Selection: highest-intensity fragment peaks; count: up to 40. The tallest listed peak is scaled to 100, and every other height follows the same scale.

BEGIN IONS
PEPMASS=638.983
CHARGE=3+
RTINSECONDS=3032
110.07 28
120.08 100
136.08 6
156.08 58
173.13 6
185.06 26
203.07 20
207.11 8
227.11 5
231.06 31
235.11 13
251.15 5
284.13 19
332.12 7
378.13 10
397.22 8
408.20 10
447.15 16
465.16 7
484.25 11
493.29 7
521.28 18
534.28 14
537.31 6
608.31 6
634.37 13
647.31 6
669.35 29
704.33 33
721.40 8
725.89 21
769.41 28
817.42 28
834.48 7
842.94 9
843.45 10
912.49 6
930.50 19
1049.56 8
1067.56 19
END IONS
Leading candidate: DDFSLGNVHLIGYSLGAH 99%
PTMs: none
Formula: C86H127N23O27
Monoisotopic mass: 1913.9272 Da
Bond coverage: 14 of 17
Protein: Endothelial lipase (LIPG, Q9Y5X9)
Position in protein: 156-173
Measured neutral mass: 1913.927 Da
Order taken from the database: G6-V8
Fragment matches: 120.08 imm F; 156.08 y1; 704.33 y7; 231.06 b2; 669.35 y13++; 110.07 imm H; 817.42 y8; 769.41 y15++; 725.89 y14++; 203.07 a2; 1067.56 y10; 284.13 y3; 930.50 y9; 447.15 b4-H2O; 534.28 y10++; 235.11 int(FS); 484.25 y5; 843.45 y16++ 13C; 378.13 b3; 408.20 int(GNVH); 842.94 y16++; 397.22 y4; 1049.56 y10-H2O; 207.11 int(FS-CO); 465.16 b4; 912.49 y9-H2O; 136.08 imm Y; 647.31 y6; 227.11 y2; 251.15 int(HL)

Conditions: The material is from Homo sapiens. Fragmented by HCD.